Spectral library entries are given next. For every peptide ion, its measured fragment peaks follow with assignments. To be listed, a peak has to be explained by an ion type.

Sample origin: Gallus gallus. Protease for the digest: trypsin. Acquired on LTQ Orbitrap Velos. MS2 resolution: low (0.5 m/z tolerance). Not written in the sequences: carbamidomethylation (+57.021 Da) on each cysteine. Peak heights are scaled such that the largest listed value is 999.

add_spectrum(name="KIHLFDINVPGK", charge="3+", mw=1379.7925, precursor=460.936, mz=np.array([301.28,314.22,320.41,362.35,377.79,379.29,380.40,400.33,401.32,425.47,434.46,491.44,514.30,515.28,540.99,570.52,589.44,627.27,639.45,737.48,738.48,742.47,743.49,754.53,755.58,867.63,889.52,981.53]), int=np.array([999,85,334,163,521,198,49,412,66,146,841,367,859,315,641,111,56,496,59,276,82,615,220,211,93,49,85,40]), ion=["y3","y6++","b5++","b3-NH3","b6++","b3","b3 isotope","y4","y4 isotope","b7-H2O++","b7++","b8++","y5","y5 isotope","b9++","y10++","b10++","y11++ or y6","b5","b6-NH3","b6-NH3 isotope","y7","y7 isotope","b6","b6 isotope","b7","y8","b8"])
Probability correct: 0.99

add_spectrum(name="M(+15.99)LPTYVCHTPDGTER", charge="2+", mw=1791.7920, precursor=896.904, mz=np.array([462.26,463.39,667.80,674.40,675.38,693.38,721.48,758.13,767.14,775.46,776.47,823.62,912.56,913.59,1018.54,1019.59,1054.53,1055.50,1056.62,1072.50,1073.50,1119.62,1120.53,1171.55,1172.56,1331.57,1332.66,1334.64,1335.63,1435.77,1436.72,1532.77,1533.75]), int=np.array([235,36,35,309,116,22,50,439,999,173,43,50,105,59,46,25,52,74,38,257,130,86,49,152,105,90,55,54,32,31,15,125,65]), ion=["y4","y4 isotope","y11++","y6","y6 isotope","a6","b6","y13-H2O++","y13++","y7","y7 isotope","y14++","y8","y8 isotope","b8","b8 isotope","y9-H2O","y9-NH3","y9-NH3 isotope","y9","y9 isotope","b9","b9 isotope","y10","y10 isotope","b11","b11 isotope","y11","y11 isotope","y12","y12 isotope","y13","y13 isotope"])
Probability correct: 0.99

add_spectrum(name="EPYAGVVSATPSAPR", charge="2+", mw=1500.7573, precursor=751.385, mz=np.array([372.18,443.25,490.32,500.20,501.30,527.28,528.33,599.31,600.34,617.40,628.41,629.41,681.48,698.40,699.43,700.41,716.47,717.47,768.54,786.49,787.47,803.46,856.51,867.49,874.52,875.46,885.56,886.56,957.48,958.58,975.47,976.50,984.59,985.54,1041.63,1042.63,1112.60,1113.59,1230.67]), int=np.array([47,145,22,396,119,791,169,587,194,94,432,150,27,355,424,118,185,35,90,962,332,38,34,65,73,47,999,456,179,67,74,34,72,53,246,149,31,27,23]), ion=["b3-H2O","b4-H2O","a5","b5-H2O","b5-H2O isotope","y5","y5 isotope","b6-H2O","b6-H2O isotope","b6","y6","y6 isotope","y7-H2O","b7-H2O","y7","y7 isotope","b7","b7 isotope","y8-H2O","y8","y8 isotope","b8","b9-H2O","y9-H2O","b9","b9 isotope","y9","y9 isotope","b10-H2O","b10-H2O isotope","b10","b10 isotope","y10","y10 isotope","y11","y11 isotope","y12","y12 isotope","b13"])
Probability correct: 0.99

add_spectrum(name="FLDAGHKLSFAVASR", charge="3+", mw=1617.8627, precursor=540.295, mz=np.array([233.18,261.19,333.29,376.26,432.39,433.34,441.96,447.38,503.27,558.54,586.92,594.44,622.54,650.50,651.44,671.14,680.10,736.65,850.51,851.64]), int=np.array([90,45,52,41,126,28,43,21,91,105,129,49,213,59,25,102,999,124,39,23]), ion=["a2","b2","y3","b3","y4","y4 isotope","b8++","b4","y5","y10++","y11++","b11++","y12++","y6","y6 isotope","y13-H2O++ or b13-NH3++","y13++","y14++","y8","y8 isotope"])
Probability correct: 0.99

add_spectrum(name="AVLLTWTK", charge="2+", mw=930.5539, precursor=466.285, mz=np.array([143.20,171.09,284.32,369.36,372.46,381.46,397.41,398.41,431.12,434.34,498.37,499.51,535.35,536.37,630.50,648.49,649.47,666.49,743.58,761.58,762.61,767.54]), int=np.array([89,172,124,42,79,278,74,20,23,76,31,14,345,107,175,427,148,10,63,999,414,15]), ion=["a2","b2","b3","a4","y6-H2O++","y6++","b4","b4 isotope","y7++","y3","b5","b5 isotope","y4","y4 isotope","y5-H2O","y5","y5 isotope","b6-H2O","y6-H2O","y6","y6 isotope","b7-H2O"])
Probability correct: 0.99